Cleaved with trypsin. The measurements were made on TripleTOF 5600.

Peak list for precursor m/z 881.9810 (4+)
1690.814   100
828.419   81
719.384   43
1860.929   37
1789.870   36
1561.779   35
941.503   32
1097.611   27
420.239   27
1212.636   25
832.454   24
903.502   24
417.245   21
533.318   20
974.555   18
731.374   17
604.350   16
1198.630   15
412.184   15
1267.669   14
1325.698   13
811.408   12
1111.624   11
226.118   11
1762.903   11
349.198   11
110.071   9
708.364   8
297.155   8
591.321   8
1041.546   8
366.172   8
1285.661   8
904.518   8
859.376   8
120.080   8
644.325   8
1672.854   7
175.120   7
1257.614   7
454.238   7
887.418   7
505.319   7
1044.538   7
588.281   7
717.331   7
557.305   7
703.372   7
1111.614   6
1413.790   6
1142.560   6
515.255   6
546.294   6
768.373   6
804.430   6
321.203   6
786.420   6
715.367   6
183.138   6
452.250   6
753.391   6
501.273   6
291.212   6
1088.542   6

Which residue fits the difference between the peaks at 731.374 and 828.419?
The match is proline (P): gap 97.045, residue mass 97.053.

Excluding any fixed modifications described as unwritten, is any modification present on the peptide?
Yes. To be listed: an iTRAQ 4-plex tag on the N-terminus.

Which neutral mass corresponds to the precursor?
The value is 3523.895 Da, the product of (m/z − 1.00728) and 4.

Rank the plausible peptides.
#1 [iTRAQ4plex]-GFAIADLAAHSSFEEVALLLLDGVLPGAADLER (almost certain, 99%)

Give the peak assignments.
1690.814,b15
828.419,y8
719.384,b6
1860.929,b17
1789.870,b16
1561.779,b14
941.503,y9
1097.611,y11
420.239,b3
1212.636,y12
832.454,b7
903.502,b8
417.245,y3
533.318,b4
974.555,b9
731.374,y7
604.350,b5
1198.630,b11
412.184,int(PGAAD)
1267.669,b12-H2O
1325.698,y13
811.408,y8-NH3
226.118,int(PGA)
349.198,b2
110.071,imm. H
297.155,int(PGAA)
1285.661,b12
120.080,imm. F
175.120,y1
1111.614,b10
515.255,y4-NH3
321.203,a2

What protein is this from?
Citrate synthase (DN052_11570, A0A2W1K2P2), residues 34 to 66.

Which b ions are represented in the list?
b2, b3, b4, b5, b6, b7, b8, b9, b10, b11, b12, b14, b15, b16 and b17.